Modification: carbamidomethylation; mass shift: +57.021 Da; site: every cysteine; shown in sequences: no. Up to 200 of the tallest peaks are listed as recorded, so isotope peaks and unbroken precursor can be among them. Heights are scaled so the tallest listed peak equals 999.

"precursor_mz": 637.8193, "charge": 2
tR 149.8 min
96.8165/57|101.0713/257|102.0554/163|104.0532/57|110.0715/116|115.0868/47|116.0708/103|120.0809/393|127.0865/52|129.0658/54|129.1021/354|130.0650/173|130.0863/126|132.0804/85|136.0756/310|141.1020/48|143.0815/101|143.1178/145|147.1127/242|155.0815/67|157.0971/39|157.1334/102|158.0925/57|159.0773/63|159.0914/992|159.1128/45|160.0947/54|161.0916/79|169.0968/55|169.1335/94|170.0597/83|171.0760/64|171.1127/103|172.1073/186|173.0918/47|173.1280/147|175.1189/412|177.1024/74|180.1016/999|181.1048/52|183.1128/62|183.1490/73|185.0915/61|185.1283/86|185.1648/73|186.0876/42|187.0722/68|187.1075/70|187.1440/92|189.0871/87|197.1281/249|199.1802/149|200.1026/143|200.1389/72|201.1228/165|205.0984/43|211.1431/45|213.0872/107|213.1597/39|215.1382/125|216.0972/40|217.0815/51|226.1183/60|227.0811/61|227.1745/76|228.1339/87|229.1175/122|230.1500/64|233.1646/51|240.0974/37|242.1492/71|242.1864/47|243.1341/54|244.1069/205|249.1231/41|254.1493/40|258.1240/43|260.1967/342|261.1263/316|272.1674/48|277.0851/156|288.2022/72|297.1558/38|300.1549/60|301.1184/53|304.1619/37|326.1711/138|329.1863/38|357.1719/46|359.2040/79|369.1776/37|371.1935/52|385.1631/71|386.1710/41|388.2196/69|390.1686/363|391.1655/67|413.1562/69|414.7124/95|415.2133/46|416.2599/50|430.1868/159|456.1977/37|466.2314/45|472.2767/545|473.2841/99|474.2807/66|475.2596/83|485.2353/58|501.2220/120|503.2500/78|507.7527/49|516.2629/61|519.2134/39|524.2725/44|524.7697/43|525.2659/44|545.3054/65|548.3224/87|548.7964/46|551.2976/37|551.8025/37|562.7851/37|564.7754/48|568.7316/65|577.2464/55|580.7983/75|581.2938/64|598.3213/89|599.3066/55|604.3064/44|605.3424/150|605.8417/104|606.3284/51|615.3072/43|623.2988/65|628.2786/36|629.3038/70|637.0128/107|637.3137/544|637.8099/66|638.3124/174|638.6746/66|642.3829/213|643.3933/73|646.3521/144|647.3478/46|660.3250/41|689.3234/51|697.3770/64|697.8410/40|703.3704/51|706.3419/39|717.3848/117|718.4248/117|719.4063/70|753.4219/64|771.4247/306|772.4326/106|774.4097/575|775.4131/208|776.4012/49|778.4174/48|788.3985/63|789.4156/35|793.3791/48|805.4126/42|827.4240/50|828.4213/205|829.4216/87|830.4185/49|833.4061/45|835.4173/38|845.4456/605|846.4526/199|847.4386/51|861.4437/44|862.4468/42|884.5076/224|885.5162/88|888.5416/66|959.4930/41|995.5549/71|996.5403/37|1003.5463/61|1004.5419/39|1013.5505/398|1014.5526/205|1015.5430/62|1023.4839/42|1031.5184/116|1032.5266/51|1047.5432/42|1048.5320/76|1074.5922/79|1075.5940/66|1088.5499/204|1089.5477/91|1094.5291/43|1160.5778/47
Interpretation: WGWAGATEQLR - 0.99
Modifications: none
Assignments:
| m/z | ion |
|---|---|
| 101.0713 | imm Q |
| 102.0554 | imm E |
| 158.0925 | y(1)-NH3 |
| 159.0914 | imm W |
| 160.0947 | imm W 13C |
| 175.1189 | y(1) |
| 200.1026 | int(AGA) |
| 244.1069 | b(2) |
| 288.2022 | y(2) |
| 359.2040 | y(6)++ |
| 371.1935 | int(EQL) |
| 414.7124 | y(8)-NH3++ |
| 415.2133 | y(8)-NH3++ 13C |
| 416.2599 | y(3) |
| 430.1868 | b(3) |
| 501.2220 | b(4) |
| 507.7527 | y(9)-NH3++ |
| 516.2629 | y(9)++ |
| 545.3054 | y(4) |
| 629.3038 | p-NH3++ |
| 646.3521 | y(5) |
| 717.3848 | y(6) |
| 774.4097 | y(7) |
| 775.4131 | y(7) 13C |
| 827.4240 | y(8)-H2O |
| 828.4213 | y(8)-NH3 |
| 829.4216 | y(8)-NH3 13C |
| 830.4185 | y(8)-NH3 13C2 |
| 845.4456 | y(8) |
| 846.4526 | y(8) 13C |
| 1031.5184 | y(9) |
| 1032.5266 | y(9) 13C |
| 1088.5499 | y(10) |
| 1089.5477 | y(10) 13C |
Apparently also in the isolation window: IM(ox)EIEGLPDLK (2+, m/z 637.34): y(1) 147.1127, y(2) 260.1967, b(2) 261.1263, b(3) 390.1686, y(4) 472.2767, b(4) 503.2500, y(6) 642.3829, y(7) 771.4247, y(8) 884.5076, y(9) 1013.5505, y(10) 1160.5778

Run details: Recorded for this sample: organism: Synechococcus; treatment: cyanophage infection. The digesting enzyme was trypsin. Acquired on Q Exactive with HCD.